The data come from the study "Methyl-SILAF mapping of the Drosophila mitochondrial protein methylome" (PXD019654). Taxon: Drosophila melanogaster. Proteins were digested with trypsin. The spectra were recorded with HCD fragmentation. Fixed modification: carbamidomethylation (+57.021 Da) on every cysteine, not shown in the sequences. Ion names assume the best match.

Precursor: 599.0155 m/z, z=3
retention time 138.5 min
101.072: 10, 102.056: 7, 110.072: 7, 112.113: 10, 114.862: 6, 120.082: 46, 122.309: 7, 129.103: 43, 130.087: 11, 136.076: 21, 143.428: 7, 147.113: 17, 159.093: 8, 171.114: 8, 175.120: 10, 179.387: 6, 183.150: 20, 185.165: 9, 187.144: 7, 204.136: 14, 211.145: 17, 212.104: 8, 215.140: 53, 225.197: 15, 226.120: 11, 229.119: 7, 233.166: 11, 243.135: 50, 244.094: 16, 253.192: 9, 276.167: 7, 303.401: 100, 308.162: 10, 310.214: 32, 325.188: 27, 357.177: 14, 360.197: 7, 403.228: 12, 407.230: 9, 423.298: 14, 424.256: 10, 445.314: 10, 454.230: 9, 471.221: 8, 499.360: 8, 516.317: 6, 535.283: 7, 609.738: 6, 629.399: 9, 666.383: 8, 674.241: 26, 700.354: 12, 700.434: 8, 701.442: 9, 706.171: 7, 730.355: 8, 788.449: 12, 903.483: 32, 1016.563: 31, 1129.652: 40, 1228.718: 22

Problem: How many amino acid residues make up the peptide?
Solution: Peptide length = 16 residues.

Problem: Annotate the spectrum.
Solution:
147.113 y1
204.136 y2
445.314 y4
788.449 y7
903.483 y8
1016.563 y9
1129.652 y10
1228.718 y11
243.135 b2
357.177 b3
454.230 b4
666.383 b6
129.103 y1-H2O
130.087 y1-NH3
215.140 a2
310.214 int PLV
325.188 int NPL
423.298 int PLVL
424.256 int NPLV
102.056 immonium E

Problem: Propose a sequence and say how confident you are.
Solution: IENPLVLIDEVDKIGK
Estimated confidence: 99%
Runners-up: none found

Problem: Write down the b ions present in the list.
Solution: b2, b3, b4 and b6.